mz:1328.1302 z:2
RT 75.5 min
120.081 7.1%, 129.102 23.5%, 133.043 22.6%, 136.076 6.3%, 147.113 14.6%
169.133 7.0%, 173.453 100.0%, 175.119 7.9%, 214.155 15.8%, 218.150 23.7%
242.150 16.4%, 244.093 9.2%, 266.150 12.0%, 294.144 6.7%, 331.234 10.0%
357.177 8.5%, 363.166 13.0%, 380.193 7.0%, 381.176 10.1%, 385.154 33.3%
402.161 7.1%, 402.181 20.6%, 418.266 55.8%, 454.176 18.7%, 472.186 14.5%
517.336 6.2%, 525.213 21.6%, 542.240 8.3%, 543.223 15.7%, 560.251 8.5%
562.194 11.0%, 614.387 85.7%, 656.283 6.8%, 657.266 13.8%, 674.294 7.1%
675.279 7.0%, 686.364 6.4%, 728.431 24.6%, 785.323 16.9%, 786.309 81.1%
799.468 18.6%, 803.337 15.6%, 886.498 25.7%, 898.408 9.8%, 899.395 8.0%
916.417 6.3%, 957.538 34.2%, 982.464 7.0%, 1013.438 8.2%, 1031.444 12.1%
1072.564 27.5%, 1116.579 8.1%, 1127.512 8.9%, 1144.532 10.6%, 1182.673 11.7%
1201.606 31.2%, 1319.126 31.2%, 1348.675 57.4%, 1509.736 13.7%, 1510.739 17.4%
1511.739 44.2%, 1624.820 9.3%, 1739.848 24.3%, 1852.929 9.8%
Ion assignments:
* 120.08 = Imm-F
* 129.10 = y1-H2O
* 133.04 = Imm-C(cam)
* 136.08 = Imm-Y
* 147.11 = y1
* 214.16 = a2
* 218.15 = y2
* 242.15 = b2
* 244.09 = int NE
* 331.23 = y3
* 357.18 = int NEI
* 385.15 = b3-NH3
* 402.16 = int SANE
* 402.18 = b3
* 418.27 = y4
* 472.19 = b4-NH3
* 517.34 = y5
* 542.24 = b5-H2O
* 543.22 = b5-NH3
* 560.25 = b5
* 614.39 = y6
* 656.28 = b6-H2O
* 657.27 = b6-NH3
* 674.29 = b6
* 728.43 = y7
* 785.32 = b7-H2O
* 786.31 = b7-NH3
* 799.47 = y8
* 803.34 = b7
* 886.50 = y9
* 898.41 = b8-H2O
* 899.40 = b8-NH3
* 916.42 = b8
* 957.54 = y10
* 1013.44 = b9-H2O
* 1031.44 = b9
* 1072.56 = y11
* 1127.51 = b10-NH3
* 1144.53 = b10
* 1201.61 = y12
* 1319.13 = p-H2O++
* 1348.68 = y13
* 1511.74 = y14
* 1624.82 = y15
* 1739.85 = y16
* 1852.93 = y17
Best candidate: QLC(+57.02)SANEIDLYFEDASANPVSIAK [0.99]
Modifications: carbamidomethylation on C3
Elemental formula: C115H179N29O41S
Monoisotopic mass: 2654.2534 Da
Explained intensity: 77%
Bond coverage: 21 of 23

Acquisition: Species in the dataset: Sulfurospirillum multivorans and Sulfurospirillum cavolei NBRC 109482. The sample: material: cells; extract: crude extract, short SDS gel cleanup. Proteolysis was carried out with trypsin. Measured on Orbitrap Fusion (HCD).